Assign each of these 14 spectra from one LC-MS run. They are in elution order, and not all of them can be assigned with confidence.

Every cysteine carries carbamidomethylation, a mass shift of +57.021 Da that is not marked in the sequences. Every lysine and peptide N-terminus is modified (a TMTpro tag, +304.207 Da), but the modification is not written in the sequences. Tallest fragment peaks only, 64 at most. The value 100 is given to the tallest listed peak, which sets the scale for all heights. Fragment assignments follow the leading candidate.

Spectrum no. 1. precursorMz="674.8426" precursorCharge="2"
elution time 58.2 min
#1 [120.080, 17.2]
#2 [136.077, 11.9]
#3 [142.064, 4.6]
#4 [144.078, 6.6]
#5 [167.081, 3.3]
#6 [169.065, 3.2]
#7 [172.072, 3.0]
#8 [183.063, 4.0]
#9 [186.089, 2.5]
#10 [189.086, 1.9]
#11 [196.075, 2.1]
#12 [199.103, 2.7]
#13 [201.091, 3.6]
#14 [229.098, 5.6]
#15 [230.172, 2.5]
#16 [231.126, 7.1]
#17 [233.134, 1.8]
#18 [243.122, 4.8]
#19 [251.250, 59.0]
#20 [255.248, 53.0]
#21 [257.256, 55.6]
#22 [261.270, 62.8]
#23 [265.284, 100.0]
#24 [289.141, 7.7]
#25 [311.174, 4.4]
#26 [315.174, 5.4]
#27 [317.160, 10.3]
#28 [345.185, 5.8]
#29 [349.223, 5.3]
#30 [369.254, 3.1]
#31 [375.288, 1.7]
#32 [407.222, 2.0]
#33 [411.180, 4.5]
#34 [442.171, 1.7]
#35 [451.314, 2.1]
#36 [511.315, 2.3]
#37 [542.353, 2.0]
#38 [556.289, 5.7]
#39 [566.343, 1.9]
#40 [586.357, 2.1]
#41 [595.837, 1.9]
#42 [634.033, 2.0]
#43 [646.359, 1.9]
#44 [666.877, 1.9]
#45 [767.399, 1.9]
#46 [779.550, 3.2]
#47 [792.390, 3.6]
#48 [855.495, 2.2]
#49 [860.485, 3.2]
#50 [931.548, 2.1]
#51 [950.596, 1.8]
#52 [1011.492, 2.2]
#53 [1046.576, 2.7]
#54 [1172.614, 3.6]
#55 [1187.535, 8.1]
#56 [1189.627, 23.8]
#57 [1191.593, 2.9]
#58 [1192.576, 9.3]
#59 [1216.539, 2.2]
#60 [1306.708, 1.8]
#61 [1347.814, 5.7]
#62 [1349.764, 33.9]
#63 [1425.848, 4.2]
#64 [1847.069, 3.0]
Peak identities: 556.29 -> y4+, 1011.49 -> b7+, 646.36 -> b4-H2O+, 120.08 -> immonium F, 136.08 -> immonium Y
Shortlist:
  SGNTEAFYR - 90%
Elemental formula: C53[13C]7H90N14[15N]2O19; Precursor error: -2.8 ppm; Share of listed intensity explained: 6%; Bonds covered: 2 of 8; Residues the ladder does not order: S1-E5, A6-F7, Y8-R9

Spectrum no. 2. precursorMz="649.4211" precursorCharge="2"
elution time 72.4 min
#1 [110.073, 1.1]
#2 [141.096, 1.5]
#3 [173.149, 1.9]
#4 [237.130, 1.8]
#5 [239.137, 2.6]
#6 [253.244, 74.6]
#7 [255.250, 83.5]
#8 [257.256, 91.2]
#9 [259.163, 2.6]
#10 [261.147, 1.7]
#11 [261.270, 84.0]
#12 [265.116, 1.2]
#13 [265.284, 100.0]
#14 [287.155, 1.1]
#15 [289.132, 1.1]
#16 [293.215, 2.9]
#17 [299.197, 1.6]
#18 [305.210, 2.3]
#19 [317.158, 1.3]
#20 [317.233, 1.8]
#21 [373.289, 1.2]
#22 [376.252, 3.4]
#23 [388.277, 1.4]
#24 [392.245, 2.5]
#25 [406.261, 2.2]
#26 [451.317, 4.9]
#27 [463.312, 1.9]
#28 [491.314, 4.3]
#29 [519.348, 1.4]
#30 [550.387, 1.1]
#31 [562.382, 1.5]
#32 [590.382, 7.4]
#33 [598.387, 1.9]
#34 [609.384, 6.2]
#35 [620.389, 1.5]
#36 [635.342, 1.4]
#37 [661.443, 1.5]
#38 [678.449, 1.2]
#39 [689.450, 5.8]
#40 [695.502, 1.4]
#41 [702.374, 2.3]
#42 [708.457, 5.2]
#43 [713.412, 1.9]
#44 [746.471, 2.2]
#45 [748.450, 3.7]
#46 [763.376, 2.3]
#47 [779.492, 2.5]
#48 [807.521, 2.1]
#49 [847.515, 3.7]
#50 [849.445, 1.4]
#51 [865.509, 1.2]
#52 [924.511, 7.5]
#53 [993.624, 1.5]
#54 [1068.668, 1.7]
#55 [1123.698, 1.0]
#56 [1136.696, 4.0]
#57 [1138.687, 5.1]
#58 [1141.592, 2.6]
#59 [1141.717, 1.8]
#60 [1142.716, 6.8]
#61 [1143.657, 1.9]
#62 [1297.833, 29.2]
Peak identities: 451.32 -> y1+, 609.38 -> y3+, 708.46 -> y4+, 807.52 -> y5+, 392.25 -> b1+, 491.31 -> b2+, 590.38 -> b3+, 689.45 -> b4+, 746.47 -> b5+, 847.52 -> b6+, 463.31 -> a2+, 562.38 -> a3+, 1297.83 -> parent+
Shortlist:
  SVVVGTK - 90%
Elemental formula: C46[13C]14H106N10[15N]4O16; Precursor error: +1.1 ppm; Share of listed intensity explained: 13%; Bonds covered: 6 of 6; Residues the ladder does not order: none

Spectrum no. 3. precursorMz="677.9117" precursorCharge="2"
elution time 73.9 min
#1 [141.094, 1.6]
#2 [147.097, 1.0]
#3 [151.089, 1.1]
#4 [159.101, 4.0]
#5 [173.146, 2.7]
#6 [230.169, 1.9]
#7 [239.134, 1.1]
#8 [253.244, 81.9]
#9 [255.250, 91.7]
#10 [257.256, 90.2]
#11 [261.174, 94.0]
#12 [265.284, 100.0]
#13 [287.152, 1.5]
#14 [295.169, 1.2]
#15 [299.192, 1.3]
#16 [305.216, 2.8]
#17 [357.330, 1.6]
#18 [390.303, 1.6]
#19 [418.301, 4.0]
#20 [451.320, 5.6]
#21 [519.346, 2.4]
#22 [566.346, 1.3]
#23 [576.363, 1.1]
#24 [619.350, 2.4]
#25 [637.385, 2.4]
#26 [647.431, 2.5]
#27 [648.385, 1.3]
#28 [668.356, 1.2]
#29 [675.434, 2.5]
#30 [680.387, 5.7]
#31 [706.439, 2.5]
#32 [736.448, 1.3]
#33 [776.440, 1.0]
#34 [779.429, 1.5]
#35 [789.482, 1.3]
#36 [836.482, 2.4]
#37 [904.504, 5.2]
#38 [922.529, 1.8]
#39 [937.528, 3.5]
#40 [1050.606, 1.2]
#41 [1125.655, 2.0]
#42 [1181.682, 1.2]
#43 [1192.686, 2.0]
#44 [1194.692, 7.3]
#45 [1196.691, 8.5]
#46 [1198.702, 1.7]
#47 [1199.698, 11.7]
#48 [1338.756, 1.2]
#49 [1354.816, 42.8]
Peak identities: 451.32 -> y1+, 566.35 -> y2+, 680.39 -> y3+, 836.48 -> y5+, 937.53 -> y6+, 418.30 -> b1+, 519.35 -> b2+, 576.36 -> b3+, 675.43 -> b4+, 789.48 -> b5+, 904.50 -> b6+, 390.30 -> a1+, 1354.82 -> parent+, 305.22 -> tag ion
Shortlist:
  LTGVNDK - 90%
Elemental formula: C47[13C]14H105N11[15N]4O18; Precursor error: -1.8 ppm; Share of listed intensity explained: 13%; Bonds covered: 6 of 6; Residues the ladder does not order: none

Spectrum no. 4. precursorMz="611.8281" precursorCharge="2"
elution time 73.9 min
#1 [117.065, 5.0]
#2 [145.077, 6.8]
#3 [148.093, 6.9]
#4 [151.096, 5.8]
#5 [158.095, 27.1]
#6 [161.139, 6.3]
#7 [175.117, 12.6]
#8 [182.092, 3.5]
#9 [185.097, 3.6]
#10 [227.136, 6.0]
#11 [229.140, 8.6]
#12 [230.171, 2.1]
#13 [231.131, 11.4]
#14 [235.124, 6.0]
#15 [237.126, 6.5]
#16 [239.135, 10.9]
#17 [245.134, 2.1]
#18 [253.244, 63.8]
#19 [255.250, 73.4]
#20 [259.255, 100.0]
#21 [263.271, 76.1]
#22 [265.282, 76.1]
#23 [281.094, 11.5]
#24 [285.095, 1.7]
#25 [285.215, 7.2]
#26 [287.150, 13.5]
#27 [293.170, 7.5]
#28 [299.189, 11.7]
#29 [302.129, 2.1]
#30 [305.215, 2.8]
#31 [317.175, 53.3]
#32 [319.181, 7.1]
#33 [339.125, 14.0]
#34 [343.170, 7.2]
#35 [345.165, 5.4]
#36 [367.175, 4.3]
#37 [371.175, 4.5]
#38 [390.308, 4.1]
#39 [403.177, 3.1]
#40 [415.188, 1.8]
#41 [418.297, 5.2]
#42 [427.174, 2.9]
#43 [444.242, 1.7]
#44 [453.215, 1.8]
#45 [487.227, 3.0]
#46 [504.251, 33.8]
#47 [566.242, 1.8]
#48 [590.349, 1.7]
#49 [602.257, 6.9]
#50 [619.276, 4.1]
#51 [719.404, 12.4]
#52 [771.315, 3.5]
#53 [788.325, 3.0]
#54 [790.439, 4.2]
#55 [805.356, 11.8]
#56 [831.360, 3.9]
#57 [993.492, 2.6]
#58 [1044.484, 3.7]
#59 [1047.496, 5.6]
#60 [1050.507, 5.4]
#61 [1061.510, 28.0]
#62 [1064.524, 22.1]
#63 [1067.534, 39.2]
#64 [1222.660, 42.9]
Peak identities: 175.12 -> y1+, 504.25 -> y5+, 619.28 -> y6+, 805.36 -> y7+, 403.18 -> y7++, 418.30 -> b1+, 719.40 -> b3+, 790.44 -> b4+, 487.23 -> y5-NH3+, 602.26 -> y6-NH3+, 788.33 -> y7-NH3+, 305.22 -> tag ion
Shortlist:
  IWDANGSR - 90%
Elemental formula: C47[13C]7H84N14[15N]2O16; Precursor error: -0.8 ppm; Share of listed intensity explained: 11%; Bonds covered: 5 of 7; Residues the ladder does not order: N5-S7

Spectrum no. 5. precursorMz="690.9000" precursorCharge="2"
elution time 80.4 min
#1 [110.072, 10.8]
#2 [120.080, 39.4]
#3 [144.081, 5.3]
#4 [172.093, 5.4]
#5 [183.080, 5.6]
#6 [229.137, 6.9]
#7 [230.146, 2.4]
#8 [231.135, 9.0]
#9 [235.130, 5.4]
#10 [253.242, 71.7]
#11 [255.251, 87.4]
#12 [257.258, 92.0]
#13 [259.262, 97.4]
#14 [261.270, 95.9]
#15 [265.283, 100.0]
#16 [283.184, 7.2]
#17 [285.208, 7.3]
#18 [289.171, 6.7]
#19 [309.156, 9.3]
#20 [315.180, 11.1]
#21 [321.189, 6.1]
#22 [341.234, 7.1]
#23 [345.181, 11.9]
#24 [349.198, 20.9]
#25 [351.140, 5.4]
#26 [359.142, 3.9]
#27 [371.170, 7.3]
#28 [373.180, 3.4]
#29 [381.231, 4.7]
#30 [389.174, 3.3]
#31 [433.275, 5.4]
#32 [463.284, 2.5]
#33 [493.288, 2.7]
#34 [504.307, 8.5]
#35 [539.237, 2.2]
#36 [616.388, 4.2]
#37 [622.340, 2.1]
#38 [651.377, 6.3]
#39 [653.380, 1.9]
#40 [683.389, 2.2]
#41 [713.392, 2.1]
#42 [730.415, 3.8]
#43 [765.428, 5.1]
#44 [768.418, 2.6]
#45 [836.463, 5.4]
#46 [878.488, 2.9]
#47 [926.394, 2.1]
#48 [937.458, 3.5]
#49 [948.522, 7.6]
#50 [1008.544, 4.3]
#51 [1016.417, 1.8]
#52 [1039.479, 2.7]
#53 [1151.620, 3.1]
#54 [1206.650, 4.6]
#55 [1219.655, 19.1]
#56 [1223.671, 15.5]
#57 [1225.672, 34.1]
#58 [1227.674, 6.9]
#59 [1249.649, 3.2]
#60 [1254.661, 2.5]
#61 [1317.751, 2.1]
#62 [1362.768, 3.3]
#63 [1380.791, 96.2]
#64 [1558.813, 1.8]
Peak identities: 616.39 -> y6+, 730.42 -> y7+, 948.52 -> y9+, 433.28 -> b1+, 504.31 -> b2+, 651.38 -> b3+, 765.43 -> b4+, 836.46 -> b5+, 1008.54 -> b7+, 713.39 -> y7-NH3+, 1380.79 -> parent+, 120.08 -> immonium F
Shortlist:
  QAFNATAVVR - 90%
Elemental formula: C55[13C]7H102N16[15N]2O17; Precursor error: +0.6 ppm; Share of listed intensity explained: 18%; Bonds covered: 6 of 9; Residues the ladder does not order: T6-A7, V8-R10

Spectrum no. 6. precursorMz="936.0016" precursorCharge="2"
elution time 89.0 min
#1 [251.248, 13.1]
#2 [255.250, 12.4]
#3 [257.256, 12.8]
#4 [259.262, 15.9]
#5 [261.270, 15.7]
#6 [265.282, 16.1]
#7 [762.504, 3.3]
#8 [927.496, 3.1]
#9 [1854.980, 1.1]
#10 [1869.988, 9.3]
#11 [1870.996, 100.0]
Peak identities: 762.50 -> y4+, 927.50 -> parent-NH3++, 1871.00 -> parent+
Shortlist:
  EQWSNCPTIK - 60%

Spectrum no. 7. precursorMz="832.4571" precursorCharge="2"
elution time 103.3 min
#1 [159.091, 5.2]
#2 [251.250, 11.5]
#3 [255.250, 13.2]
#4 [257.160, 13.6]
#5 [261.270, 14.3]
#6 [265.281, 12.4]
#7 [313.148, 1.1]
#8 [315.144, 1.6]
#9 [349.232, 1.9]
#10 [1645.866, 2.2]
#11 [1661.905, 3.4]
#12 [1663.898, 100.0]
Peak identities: 257.16 -> y2-NH3+, 1663.90 -> parent+, 159.09 -> immonium W
Shortlist:
  GISAENSWQIVR - 60%

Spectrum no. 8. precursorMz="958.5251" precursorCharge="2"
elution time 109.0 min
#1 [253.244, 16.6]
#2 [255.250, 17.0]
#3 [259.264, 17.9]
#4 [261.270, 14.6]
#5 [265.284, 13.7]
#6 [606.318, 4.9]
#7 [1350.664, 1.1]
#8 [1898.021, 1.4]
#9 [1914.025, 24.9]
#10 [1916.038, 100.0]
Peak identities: 606.32 -> b2+, 1916.04 -> parent+
Shortlist:
  WDPSPSAVTGYK - 60%

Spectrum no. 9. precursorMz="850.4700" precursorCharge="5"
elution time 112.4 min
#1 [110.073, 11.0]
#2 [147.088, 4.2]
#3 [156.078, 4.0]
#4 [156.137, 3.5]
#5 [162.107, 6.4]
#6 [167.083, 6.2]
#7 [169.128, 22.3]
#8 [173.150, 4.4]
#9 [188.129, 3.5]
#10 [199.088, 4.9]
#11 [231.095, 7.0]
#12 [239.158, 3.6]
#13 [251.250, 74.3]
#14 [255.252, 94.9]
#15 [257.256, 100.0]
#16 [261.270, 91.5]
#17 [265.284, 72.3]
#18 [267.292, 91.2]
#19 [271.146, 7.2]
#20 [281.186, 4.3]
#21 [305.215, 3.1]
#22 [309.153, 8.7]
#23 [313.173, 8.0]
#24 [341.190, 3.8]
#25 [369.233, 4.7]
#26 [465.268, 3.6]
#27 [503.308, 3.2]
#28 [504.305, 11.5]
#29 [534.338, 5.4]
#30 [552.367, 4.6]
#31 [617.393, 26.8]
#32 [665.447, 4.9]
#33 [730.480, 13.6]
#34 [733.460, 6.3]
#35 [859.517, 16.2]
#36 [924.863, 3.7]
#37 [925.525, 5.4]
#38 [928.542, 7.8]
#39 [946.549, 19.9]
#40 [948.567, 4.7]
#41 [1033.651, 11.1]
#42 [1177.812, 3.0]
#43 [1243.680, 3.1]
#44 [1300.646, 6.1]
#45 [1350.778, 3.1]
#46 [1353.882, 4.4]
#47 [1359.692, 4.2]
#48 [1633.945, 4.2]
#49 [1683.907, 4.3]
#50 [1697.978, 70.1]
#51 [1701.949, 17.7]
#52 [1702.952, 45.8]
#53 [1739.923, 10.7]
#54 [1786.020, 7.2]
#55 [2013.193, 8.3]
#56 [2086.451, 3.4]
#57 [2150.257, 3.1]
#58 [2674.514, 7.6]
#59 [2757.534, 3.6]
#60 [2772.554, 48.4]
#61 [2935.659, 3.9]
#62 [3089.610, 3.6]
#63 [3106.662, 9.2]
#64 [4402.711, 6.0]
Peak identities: 552.37 -> y2+, 665.45 -> y3+, 1033.65 -> y7+, 2772.55 -> y20+, 924.86 -> y20+++, 3106.66 -> y23+, 504.31 -> b2+, 617.39 -> b3+, 730.48 -> b4+, 859.52 -> b5+, 946.55 -> b6+, 3089.61 -> y23-NH3+, 928.54 -> b6-H2O+, 110.07 -> immonium H, 305.22 -> tag ion
Shortlist:
  QAILESPVSSCPPELANHPDAQHKPGTILTK - 90%
Elemental formula: C169[13C]21H310N44[15N]6O56S; Precursor error: -1.4 ppm; Share of listed intensity explained: 18%; Bonds covered: 10 of 30; Residues the ladder does not order: Q1-A2, P7-V8, S9-C11, P12-K24, P25-I28, T30-K31

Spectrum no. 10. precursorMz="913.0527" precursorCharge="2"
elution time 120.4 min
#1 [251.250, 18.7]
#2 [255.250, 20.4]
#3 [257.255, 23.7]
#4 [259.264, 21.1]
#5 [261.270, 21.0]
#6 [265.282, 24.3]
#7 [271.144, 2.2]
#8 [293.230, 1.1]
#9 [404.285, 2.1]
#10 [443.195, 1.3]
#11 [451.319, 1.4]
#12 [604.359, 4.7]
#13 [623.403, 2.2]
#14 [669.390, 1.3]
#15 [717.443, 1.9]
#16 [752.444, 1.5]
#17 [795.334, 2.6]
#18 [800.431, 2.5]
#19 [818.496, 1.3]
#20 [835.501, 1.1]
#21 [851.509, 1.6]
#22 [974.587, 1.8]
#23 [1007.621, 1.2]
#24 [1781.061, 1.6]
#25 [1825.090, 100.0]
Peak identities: 451.32 -> y1+, 623.40 -> y3+, 752.44 -> y4+, 851.51 -> y5+, 1007.62 -> y7+, 404.29 -> b1+, 604.36 -> b3+, 717.44 -> b4+, 818.50 -> b5+, 974.59 -> b7+, 1825.09 -> parent+
Shortlist:
  VAEITGVVETAK - 90%
Elemental formula: C69[13C]14H143N15[15N]4O25; Precursor error: +3.0 ppm; Share of listed intensity explained: 46%; Bonds covered: 8 of 11; Residues the ladder does not order: A2-E3, G6-V7, T10-A11

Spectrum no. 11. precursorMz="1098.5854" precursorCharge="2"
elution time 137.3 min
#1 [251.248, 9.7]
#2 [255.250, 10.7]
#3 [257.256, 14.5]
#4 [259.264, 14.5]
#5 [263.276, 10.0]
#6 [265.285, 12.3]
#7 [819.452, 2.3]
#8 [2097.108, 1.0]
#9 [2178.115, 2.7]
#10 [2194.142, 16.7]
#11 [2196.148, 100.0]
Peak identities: 819.45 -> b5+, 2196.15 -> parent+
Shortlist:
  ASELNPDSMYSVFK - 60%

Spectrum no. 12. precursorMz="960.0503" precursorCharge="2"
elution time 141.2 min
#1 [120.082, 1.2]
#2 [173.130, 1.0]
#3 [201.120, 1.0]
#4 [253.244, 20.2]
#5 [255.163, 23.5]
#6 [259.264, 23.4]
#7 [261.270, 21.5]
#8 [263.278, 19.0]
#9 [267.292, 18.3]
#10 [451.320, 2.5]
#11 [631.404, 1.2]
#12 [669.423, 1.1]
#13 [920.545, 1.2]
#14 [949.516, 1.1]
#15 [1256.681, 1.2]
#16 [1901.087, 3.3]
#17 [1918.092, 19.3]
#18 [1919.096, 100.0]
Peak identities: 451.32 -> y1+, 669.42 -> y3+, 949.52 -> b6+, 1919.10 -> parent+, 120.08 -> immonium F
Shortlist:
  SLESLDTSLFAK - 90%
Elemental formula: C74[13C]14H145N15[15N]4O27; Precursor error: -2.5 ppm; Share of listed intensity explained: 41%; Bonds covered: 3 of 11; Residues the ladder does not order: S1-D6, T7-L9, F10-A11

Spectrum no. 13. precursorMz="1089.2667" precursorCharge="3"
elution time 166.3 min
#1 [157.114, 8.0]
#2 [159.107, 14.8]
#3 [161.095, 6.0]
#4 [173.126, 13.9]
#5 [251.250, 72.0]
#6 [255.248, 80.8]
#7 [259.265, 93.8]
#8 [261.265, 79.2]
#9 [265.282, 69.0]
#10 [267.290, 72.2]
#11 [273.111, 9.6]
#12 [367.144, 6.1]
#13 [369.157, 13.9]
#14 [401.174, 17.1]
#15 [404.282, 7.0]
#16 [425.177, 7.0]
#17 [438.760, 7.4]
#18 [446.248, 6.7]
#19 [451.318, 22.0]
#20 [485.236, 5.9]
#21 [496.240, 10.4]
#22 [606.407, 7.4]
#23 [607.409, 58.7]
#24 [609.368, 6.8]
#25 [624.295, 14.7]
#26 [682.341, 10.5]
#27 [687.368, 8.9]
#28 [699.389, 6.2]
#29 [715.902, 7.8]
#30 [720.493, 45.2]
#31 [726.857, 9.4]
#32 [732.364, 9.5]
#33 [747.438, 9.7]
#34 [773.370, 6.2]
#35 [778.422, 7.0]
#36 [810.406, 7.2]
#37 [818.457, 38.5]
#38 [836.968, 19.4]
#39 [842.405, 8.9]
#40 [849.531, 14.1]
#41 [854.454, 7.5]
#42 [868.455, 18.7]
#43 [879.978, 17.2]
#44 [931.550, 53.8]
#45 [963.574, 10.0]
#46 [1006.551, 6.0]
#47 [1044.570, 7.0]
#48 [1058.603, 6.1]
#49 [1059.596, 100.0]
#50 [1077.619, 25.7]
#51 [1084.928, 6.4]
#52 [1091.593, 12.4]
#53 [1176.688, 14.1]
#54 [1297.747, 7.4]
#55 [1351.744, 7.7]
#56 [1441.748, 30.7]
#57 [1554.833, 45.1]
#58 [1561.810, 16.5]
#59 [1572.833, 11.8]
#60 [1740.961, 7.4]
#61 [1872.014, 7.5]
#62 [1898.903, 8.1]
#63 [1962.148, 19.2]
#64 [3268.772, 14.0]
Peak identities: 451.32 -> y1+, 607.41 -> y3+, 720.49 -> y4+, 849.53 -> y5+, 963.57 -> y6+, 1077.62 -> y7+, 1176.69 -> y8+, 818.46 -> b5+, 931.55 -> b6+, 1059.60 -> b7+, 1572.83 -> b12+, 1441.75 -> b11-H2O+, 1554.83 -> b12-H2O+
Shortlist:
  ELEAAIQPDTSLVSVMTVNNEIGVK - 90%
Elemental formula: C130[13C]14H243N31[15N]4O47S; Precursor error: +0.3 ppm; Share of listed intensity explained: 34%; Bonds covered: 11 of 24; Residues the ladder does not order: E1-A5, P8-L12, V13-T17, G23-V24

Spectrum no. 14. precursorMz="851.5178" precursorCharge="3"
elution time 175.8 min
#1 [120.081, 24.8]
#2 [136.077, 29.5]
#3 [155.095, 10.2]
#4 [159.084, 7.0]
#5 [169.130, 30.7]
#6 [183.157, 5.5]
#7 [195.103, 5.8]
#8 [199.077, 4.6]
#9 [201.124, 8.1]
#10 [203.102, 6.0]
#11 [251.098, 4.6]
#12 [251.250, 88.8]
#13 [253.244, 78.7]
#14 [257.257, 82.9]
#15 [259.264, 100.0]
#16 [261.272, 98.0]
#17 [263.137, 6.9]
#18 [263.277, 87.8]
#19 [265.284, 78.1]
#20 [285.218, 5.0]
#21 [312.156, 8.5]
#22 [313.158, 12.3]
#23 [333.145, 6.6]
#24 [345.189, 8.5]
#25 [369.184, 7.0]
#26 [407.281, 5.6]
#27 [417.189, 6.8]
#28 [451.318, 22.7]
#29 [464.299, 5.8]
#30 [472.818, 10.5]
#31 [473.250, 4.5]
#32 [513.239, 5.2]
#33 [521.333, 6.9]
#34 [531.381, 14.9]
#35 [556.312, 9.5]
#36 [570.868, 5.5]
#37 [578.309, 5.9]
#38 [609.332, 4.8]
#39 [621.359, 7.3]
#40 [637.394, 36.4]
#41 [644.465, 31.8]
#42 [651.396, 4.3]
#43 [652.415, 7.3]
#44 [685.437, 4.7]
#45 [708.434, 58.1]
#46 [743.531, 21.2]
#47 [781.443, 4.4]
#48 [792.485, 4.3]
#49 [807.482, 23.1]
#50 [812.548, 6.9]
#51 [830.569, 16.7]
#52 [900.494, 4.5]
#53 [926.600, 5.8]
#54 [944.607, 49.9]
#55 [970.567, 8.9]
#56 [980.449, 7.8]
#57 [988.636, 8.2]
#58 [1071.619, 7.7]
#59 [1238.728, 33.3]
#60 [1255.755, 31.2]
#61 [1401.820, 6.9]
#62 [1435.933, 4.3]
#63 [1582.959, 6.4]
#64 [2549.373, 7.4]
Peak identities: 451.32 -> y1+, 637.39 -> y2+, 708.43 -> y3+, 970.57 -> y5+, 1071.62 -> y6+, 531.38 -> b2+, 644.47 -> b3+, 743.53 -> b4+, 830.57 -> b5+, 944.61 -> b6+, 1255.76 -> b9+, 1582.96 -> b12+, 812.55 -> b5-H2O+, 926.60 -> b6-H2O+, 1238.73 -> b9-NH3+, 312.16 -> int. PVD, 136.08 -> immonium Y
Shortlist:
  LLIVSNPVDILTYVAWK - 90%
  ILIVSNPVDILTYVAWK - 10%
I/L variants: identical fragment masses.
Elemental formula: C110[13C]14H200N22[15N]4O30; Precursor error: +1.6 ppm; Share of listed intensity explained: 29%; Bonds covered: 11 of 16; Residues the ladder does not order: L1-L2, P7-D9, Y13-V14

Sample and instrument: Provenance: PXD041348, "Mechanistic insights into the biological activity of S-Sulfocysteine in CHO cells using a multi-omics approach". The sample was obtained from Cricetulus griseus. Experimental condition: run type: fraction series; strain: CHO-K1 GS; material: cells; extract: tryptic peptides, high pH reversed-phase fraction; fraction: fraction 3. Protease for the digest: trypsin. MS used: timsTOF Pro.